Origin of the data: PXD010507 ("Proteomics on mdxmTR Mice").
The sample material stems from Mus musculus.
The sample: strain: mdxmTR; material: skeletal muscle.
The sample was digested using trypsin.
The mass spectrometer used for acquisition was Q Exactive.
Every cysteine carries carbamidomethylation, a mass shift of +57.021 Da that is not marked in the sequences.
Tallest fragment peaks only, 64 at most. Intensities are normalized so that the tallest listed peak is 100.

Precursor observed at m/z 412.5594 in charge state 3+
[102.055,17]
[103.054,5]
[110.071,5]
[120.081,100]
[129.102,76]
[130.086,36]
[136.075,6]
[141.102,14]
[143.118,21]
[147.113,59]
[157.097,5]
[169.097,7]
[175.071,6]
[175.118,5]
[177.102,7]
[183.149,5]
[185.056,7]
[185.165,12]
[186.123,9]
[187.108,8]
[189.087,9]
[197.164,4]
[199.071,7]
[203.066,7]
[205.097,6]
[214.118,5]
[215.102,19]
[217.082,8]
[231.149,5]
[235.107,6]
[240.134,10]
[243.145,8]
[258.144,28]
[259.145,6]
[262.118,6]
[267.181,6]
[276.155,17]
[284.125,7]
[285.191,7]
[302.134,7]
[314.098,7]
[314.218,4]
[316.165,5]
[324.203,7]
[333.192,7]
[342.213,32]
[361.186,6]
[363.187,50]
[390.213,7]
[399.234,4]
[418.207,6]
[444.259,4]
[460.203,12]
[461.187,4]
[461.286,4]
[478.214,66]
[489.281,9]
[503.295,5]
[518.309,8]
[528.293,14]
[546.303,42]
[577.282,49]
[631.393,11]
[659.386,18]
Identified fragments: y1 +K = 147.113; y2 +E = 276.155; y3 +S = 363.187; y4 +D = 478.214; y5 +V = 577.282; b2 +KG = 186.123; b3 +V = 285.191; b4 +G = 342.213; b5 +F = 489.281; b6 +G = 546.303; b7 +L = 659.386; y1-H2O = 129.102; y1-NH3 = 130.086; y2-H2O = 258.144; y4-H2O = 460.203; y4-NH3 = 461.187; b2-NH3 = 169.097; b3-H2O = 267.181; b4-H2O = 324.203; b6-H2O = 528.293; a4 = 314.218; a5 = 461.286; a6 = 518.309; a7 = 631.393; GV internal = 157.097; DS-CO internal = 175.071; GF-CO internal = 177.102; DS-H2O internal = 185.056; VD-CO internal = 187.108; SE-CO internal = 189.087; SE-H2O internal = 199.071; DS internal = 203.066; GF internal = 205.097; GVG internal = 214.118; VD internal = 215.102; SE internal = 217.082; GFG internal = 262.118; VDS-H2O internal = 284.125; VDS internal = 302.134; GVGF internal = 361.186; immonium E = 102.055; immonium F = 120.081
Plausible peptides:
* KGVGFGLVDSEK (99%)
PTMs: none; Monoisotopic mass: 1234.6558 Da; Mass error: +0.5 ppm; Cleavages seen: 10 of 11; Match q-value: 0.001; From protein: Calsequestrin-1 (Casq1, O09165); Position in protein: 102-113; Taxon: Mus musculus; Measured neutral mass: 1234.656 Da; Cleavage: one end was not made by the enzyme